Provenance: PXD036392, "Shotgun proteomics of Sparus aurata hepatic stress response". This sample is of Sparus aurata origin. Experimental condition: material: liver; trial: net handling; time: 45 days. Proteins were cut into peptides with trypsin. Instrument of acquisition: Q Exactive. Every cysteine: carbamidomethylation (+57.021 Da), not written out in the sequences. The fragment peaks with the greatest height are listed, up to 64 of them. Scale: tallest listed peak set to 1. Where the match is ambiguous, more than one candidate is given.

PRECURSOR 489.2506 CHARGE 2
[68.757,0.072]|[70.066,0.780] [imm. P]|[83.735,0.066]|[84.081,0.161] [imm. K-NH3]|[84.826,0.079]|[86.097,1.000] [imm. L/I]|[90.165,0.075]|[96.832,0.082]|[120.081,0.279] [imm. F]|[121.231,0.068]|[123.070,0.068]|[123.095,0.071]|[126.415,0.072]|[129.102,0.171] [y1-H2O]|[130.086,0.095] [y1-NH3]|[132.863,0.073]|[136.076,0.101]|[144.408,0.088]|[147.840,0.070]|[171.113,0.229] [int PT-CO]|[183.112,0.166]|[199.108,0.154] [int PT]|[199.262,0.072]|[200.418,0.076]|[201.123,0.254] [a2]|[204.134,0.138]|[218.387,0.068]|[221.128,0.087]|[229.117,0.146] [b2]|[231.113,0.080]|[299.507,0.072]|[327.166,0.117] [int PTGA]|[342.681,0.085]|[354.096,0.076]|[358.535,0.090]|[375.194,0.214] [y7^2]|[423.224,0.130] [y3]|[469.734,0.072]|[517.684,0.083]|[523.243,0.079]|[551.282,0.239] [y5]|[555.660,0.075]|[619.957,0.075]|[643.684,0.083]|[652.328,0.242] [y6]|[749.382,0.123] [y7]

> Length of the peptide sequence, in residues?
9 amino acid residues.

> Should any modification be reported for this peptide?
Nope.

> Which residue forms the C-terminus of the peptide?
Lysine (K)

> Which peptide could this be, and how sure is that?
LDPTGAFEK
Match confidence: secure
Other contenders: none found

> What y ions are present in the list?
y3, y5, y6 and y7.

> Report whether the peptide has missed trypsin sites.
None present.

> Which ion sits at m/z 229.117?
Ion b2 is the peak at m/z 229.117: the first 2 residues (LD), charge 1+.

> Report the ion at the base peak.
The peak at m/z 86.097 belongs to imm. L/I, i.e. the immonium ion of leucine or isoleucine.